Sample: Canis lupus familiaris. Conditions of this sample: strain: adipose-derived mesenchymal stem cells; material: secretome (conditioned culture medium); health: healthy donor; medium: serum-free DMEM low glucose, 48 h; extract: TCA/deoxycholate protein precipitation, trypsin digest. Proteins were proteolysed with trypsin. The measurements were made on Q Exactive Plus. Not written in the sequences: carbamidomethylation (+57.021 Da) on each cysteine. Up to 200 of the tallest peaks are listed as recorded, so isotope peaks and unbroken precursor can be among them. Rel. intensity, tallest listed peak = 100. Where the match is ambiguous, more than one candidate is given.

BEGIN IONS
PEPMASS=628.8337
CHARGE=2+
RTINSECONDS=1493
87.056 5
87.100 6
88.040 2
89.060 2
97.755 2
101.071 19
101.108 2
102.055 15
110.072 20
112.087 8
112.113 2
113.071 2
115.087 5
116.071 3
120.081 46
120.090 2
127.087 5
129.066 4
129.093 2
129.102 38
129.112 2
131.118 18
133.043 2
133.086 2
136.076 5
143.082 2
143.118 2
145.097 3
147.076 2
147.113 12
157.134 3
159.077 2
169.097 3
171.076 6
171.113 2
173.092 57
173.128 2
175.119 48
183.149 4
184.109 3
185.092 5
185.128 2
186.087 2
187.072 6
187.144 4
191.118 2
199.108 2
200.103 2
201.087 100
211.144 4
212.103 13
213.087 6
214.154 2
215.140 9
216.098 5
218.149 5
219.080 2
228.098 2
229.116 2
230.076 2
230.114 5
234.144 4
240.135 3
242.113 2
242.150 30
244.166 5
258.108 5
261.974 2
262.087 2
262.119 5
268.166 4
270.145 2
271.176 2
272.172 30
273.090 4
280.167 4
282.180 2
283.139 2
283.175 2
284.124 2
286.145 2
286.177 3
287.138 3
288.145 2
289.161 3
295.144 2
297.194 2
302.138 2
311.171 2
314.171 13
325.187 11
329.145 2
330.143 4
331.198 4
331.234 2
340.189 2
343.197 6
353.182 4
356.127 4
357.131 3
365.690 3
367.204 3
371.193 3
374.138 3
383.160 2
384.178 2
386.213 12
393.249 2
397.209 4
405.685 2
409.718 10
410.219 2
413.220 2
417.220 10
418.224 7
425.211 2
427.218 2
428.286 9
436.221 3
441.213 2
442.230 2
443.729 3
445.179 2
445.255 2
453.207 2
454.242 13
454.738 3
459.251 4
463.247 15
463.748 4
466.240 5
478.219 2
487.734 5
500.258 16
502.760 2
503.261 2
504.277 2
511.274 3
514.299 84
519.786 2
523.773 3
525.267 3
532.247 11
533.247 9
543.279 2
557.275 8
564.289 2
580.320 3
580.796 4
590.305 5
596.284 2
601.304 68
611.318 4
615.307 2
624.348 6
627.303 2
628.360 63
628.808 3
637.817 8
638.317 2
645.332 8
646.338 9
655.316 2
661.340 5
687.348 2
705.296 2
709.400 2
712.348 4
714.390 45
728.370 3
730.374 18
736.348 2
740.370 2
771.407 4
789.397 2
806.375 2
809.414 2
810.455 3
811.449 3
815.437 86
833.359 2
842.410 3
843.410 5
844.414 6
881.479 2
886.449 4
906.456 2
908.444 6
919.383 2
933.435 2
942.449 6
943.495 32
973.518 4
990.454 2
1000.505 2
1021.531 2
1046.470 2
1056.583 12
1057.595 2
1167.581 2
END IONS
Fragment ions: 175.119 = y1+ | 272.172 = y2+ | 386.213 = y3+ | 500.258 = y4+ | 601.304 = y5+ | 714.390 = y6+ | 815.437 = y7+ | 943.495 = y8+ | 1056.583 = y9+ | 201.087 = b2+ | 314.171 = b3+ | 442.230 = b4+ | 543.279 = b5+ | 463.247 = y8-H2O++ | 519.786 = y9-H2O++ | 525.267 = b5-H2O+ | 173.092 = a2+ | 286.177 = a3+ | 184.109 = internal NP-CO | 187.144 = internal TI-CO | 212.103 = internal NP | 214.154 = internal LQ-CO | 215.140 = internal TI | 216.098 = internal TN | 230.114 = internal QT | 242.150 = internal LQ | 325.187 = internal LQT-H2O | 330.143 = internal TNN | 343.197 = internal LQT | 353.182 = internal ELQ-H2O | 371.193 = internal ELQ | 87.056 = immonium N | 101.071 = immonium Q | 102.055 = immonium E | 112.087 = immonium R-NH3 | 129.112 = immonium R | 463.748 = y8-H2O++ iso1 | 1057.595 = y9+ iso1
Call: AELQTITNNPR [0.99]
Calculated monoisotopic mass: 1255.6521 Da | Error: +0.6 ppm | Explained intensity: 47% | Bond coverage: 9 of 10 | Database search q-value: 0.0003 | Observed mass: 1255.653 Da